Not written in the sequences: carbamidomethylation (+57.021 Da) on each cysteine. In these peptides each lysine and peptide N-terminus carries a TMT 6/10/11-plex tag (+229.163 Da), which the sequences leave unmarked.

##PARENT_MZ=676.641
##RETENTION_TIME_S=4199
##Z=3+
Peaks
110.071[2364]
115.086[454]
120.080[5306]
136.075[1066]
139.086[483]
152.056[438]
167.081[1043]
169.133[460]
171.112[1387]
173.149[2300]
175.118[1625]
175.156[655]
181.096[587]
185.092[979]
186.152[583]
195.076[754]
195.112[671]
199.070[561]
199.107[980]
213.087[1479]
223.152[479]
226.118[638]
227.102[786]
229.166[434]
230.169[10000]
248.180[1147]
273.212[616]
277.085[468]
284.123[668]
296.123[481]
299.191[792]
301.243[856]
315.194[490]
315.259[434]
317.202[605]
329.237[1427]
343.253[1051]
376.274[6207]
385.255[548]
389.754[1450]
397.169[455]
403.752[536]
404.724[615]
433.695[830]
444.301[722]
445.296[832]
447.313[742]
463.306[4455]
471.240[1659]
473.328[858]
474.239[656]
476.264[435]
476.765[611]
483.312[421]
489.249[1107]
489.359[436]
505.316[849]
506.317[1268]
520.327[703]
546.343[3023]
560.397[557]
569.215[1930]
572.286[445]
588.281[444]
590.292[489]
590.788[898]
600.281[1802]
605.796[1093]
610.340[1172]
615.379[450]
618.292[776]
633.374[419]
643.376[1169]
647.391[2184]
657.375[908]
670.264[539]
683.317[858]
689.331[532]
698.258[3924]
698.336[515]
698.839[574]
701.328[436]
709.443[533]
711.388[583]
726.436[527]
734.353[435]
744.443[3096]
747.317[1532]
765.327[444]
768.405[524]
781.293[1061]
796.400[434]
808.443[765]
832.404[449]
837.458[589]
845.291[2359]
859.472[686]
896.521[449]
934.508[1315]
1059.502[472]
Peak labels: imm(F) at 120.080; y2-18^2 at 223.152; tag ion at 230.169; y1 at 376.274; b1 at 397.169; y5^2 at 404.724; y2-18 at 445.296; y2 at 463.306; b3-98 at 471.240; y3-64 at 546.343; b3 at 569.215; b4-98 at 600.281; y3 at 610.340; y4-64 at 647.391; a4 at 670.264; b4 at 698.258; y4 at 711.388; y5-64 at 744.443; b5-98 at 747.317; b5-64 at 781.293; y5 at 808.443; b5 at 845.291; y6-64 at 859.472
Interpretation: S(ph)GDEM(ox)IFDPTM(ox)SK
Confidence in the match: almost certain
Mods: phosphorylation on S1, oxidation on M5 and oxidation on M11
Chemical formula: C77[13C]8H137N16[15N]2O32PS2
Cleavages seen: 9 of 12
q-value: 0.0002
Protein's organism: Homo sapiens
Observed mass: 2026.901 Da

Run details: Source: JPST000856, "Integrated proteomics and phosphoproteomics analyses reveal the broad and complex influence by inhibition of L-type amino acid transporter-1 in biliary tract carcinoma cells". The sample originates from Homo sapiens. The sample: strain: HuCCT1; material: biliary tract cancer cells; extract: IMAC phosphopeptide enrichment. The protease used was trypsin. Instrument of acquisition: Q Exactive.